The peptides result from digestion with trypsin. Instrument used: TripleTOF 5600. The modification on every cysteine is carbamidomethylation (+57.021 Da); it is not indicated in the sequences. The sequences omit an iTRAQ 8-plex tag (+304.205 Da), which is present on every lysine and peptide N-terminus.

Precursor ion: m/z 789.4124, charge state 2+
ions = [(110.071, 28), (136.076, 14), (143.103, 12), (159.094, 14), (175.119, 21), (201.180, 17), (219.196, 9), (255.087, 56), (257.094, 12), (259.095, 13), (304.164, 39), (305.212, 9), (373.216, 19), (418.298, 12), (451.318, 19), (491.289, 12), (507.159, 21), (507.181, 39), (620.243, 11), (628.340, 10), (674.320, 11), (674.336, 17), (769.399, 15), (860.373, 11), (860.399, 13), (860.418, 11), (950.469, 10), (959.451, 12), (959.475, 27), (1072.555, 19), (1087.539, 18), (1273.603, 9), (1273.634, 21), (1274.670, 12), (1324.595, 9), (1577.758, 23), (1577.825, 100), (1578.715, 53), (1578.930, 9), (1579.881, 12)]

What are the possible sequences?
WHVFWVDER
P(correct): 0.95

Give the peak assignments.
* 175.119 = y1
* 304.164 = y2
* 950.469 = y7
* 1087.539 = y8
* 491.289 = b1
* 628.340 = b2
* 1274.670 = b7
* 1577.825 = precursor
* 110.071 = imm(H)
* 159.094 = imm(W)
* 305.212 = cleaved tag

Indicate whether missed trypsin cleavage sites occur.
None present.